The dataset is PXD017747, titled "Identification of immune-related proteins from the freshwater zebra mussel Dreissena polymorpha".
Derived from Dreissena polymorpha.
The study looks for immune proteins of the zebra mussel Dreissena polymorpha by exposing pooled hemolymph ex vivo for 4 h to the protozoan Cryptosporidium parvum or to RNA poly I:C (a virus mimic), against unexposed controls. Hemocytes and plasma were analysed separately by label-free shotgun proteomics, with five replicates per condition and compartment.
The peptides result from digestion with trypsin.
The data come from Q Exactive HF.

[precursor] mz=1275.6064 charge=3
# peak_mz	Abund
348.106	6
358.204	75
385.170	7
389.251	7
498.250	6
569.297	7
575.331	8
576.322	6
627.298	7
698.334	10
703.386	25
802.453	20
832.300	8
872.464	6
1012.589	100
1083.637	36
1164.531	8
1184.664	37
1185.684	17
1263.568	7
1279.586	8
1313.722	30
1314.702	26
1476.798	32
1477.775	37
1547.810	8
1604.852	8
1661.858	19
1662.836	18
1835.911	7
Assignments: 389.251 -> y3 | 575.331 -> y4 | 703.386 -> y5 | 802.453 -> y6 | 1012.589 -> y8 | 1083.637 -> y9 | 1184.664 -> y10 | 1313.722 -> y11 | 1476.798 -> y12 | 1547.810 -> y13 | 1604.852 -> y14 | 1661.858 -> y15 | 1835.911 -> y17 | 569.297 -> b6 | 698.334 -> b7 | 1279.586 -> b12 | 385.170 -> PSAE internal | 627.298 -> PSAEIE internal
Putative peptide: APSAEIEM(ox)TAYVMMSM(ox)LTSSGGAYETAPIVQWLTR
Certainty: long shot, 20%
Could also be: APSAEIEM(ox)TAYVMM(ox)SMLTSSGGAYETAPIVQWLTR (long shot, 15%); APSAEIEM(ox)TAYVM(ox)MSMLTSSGGAYETAPIVQWLTR (long shot, 15%); APSAEIEMTAYVM(ox)MSM(ox)LTSSGGAYETAPIVQWLTR (long shot, 15%); anything else (long shot, 35%)
The fragments leave the site open.
Observed mass: 3823.797 Da